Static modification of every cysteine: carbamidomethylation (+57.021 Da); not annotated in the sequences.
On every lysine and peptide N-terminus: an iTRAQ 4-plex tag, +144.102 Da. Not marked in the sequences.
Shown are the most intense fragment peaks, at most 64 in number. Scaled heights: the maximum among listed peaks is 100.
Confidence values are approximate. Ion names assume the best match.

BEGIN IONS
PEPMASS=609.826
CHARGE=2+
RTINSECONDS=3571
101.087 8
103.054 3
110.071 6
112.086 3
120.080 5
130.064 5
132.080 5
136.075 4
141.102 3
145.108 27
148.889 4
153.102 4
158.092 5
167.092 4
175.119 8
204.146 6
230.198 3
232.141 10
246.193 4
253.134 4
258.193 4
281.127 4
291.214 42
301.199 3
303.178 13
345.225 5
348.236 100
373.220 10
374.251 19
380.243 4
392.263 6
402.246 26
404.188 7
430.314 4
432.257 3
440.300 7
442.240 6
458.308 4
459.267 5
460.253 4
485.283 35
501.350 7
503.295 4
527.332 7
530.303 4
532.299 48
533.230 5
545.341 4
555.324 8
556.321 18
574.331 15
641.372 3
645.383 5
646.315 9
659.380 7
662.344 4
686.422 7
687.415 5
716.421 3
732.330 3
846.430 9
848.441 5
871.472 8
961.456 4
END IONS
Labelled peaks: intact tag 145.108, b2 373.220, y7 846.430, y5 646.315, y1 175.119, b4-H2O 555.324, y3 404.188, b5 686.422, b3-H2O 442.240, y1-NH3 158.092, y4 533.230, a2 345.225, b1 258.193, y8 961.456, b3 460.253, imm R-NH3 112.086, a1 230.198, a3 432.257
ID: IDSLLENDR, near certain, 99%
PTMs: only the fixed ones
Elemental formula: C48[13C]3H87N14[15N]O19
Backbone bonds with an ion: 7 of 8
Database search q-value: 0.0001

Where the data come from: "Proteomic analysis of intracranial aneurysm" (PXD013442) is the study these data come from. In terms of species, the sample is from Homo sapiens. The sample: material: brain vessel tissue; groups in itraq mix: control and three intracranial aneurysm subgroups (pooled). Proteolytic enzyme: trypsin. The peptide ions were fragmented by HCD; the mass spectrometer was LTQ Orbitrap.